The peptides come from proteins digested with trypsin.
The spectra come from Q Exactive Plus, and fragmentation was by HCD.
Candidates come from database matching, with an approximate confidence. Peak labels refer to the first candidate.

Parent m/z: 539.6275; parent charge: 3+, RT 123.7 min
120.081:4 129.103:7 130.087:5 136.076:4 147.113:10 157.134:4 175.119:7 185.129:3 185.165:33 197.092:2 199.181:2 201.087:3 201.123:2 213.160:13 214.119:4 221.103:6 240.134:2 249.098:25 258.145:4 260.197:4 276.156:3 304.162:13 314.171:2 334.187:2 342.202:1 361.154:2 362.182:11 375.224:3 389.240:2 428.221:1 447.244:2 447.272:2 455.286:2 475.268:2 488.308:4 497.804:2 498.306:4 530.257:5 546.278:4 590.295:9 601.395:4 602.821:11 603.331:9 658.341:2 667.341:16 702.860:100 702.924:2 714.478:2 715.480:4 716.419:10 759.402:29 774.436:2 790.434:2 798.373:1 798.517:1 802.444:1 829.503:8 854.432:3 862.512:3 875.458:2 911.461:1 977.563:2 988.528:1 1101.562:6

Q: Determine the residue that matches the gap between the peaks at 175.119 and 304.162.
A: A residue mass of 129.043, that of glutamate (E), matches the observed gap of 129.043.

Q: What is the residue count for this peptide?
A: Residue count: 13.

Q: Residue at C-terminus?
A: That is arginine (R).

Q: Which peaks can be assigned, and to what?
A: 175.119 [y1 +R]; 304.162 [y2 +E]; 530.257 [y4 +PE]; 546.278 [y8^2]; 602.821 [y9^2 +L]; 667.341 [y10^2 +E]; 702.860 [y11^2 +A]; 759.402 [y12^2 +L]; 213.160 [b2 +VL]; 798.373 [y6-NH3]; 911.461 [y7-NH3]; 658.341 [y10-H2O^2]; 185.165 [a2]; 157.134 [int LA-CO]; 185.129 [int LA]; 201.087 [int AE]; 314.171 [int LAE]; 136.076 [immonium Y]

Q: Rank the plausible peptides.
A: {"VLAELYLREPEER": 0.99}

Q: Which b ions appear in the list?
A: b2.

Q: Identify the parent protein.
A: Protein ELYS homolog (Elys, Q9VWE6), residues 893 to 905.

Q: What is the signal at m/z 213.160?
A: At m/z 213.160 the ion is b2, which denotes the first 2 residues (VL), charge 1+.

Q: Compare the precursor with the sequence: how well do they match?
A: We calculate m/z 539.6263, so the error is +2.3 ppm.